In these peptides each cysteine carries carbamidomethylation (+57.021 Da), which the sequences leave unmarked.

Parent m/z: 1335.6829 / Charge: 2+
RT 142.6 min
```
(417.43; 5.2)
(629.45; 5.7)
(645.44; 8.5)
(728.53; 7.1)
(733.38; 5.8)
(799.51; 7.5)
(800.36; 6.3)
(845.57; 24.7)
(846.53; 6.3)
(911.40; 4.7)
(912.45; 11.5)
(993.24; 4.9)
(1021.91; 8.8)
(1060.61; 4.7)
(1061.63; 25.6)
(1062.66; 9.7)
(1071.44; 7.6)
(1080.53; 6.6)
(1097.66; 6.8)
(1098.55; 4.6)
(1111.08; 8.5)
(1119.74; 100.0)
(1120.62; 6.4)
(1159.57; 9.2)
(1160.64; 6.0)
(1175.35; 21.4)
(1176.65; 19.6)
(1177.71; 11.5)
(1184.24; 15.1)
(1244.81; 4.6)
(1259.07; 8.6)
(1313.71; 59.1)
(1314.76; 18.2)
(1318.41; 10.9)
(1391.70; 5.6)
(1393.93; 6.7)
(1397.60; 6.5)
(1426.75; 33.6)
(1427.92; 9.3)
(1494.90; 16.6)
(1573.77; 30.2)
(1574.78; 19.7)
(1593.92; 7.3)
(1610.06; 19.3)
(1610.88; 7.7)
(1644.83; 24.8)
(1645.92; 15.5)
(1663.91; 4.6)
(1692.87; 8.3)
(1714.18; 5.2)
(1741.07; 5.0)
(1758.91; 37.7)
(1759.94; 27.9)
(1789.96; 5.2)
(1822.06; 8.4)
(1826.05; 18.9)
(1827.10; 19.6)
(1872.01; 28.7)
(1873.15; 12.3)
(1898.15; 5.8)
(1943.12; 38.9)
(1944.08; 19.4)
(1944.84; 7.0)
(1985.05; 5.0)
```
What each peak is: 417.43 = y_3 +YVK[+8.0142] | 645.44 = y_5 +VE | 845.57 = y_7 +AE | 1061.63 = y_9 +TD | 1176.65 = y_10 +D | 1313.71 = y_11 +H | 1426.75 = y_12 +I | 1573.77 = y_13 +F | 1644.83 = y_14 +A | 1758.91 = y_15 +N | 1872.01 = y_16 +I | 1943.12 = y_17 +A | 1021.91 = y_18++ +V | 1119.74 = y_20++ +PV | 1184.24 = y_21++ +E | 629.45 = b_6 | 728.53 = b_7 +V | 799.51 = b_8 +A | 912.45 = b_9 +I | 1097.66 = b_11 +NA | 1244.81 = b_12 +F | 1494.90 = b_14 +IH | 1610.06 = b_15 +D | 1826.05 = b_17 +TD | 1159.57 = y_10-NH3 | 1741.07 = y_15-H2O | 1175.35 = y_21-H2O++ | 1080.53 = b_11-NH3 | 1692.87 = b_16-H2O | 846.53 = y_7 13C | 1062.66 = y_9 13C | 1098.55 = b_11 13C | 1160.64 = y_10-NH3 13C | 1177.71 = y_10 13C | 1314.76 = y_11 13C | 1427.92 = y_12 13C | 1574.78 = y_13 13C | 1610.88 = b_15 13C | 1645.92 = y_14 13C | 1759.94 = y_15 13C | 1827.10 = b_17 13C | 1873.15 = y_16 13C | 1944.08 = y_17 13C
Interpretation: FGVEPVVAINAFIHDTDAEVEYVK[+8.0142], 0.99
Mods: a heavy SILAC label on K24; Chemical formula: C117[13C]6H184N26[15N]2O38; Calculated monoisotopic mass: 2669.3468 Da; Error: +1.7 ppm; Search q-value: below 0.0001; Protein: Formate--tetrahydrofolate ligase (fhs, A6QHR5); Location: 370-393; Taxon: Staphylococcus aureus

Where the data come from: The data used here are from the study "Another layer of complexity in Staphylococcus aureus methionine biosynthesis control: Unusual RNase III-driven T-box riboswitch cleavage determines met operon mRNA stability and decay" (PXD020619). The sample material stems from Staphylococcus aureus subsp. aureus str. Newman. Cleaved with trypsin. Fragmentation method: CID. Fragment tolerance: 0.5 m/z.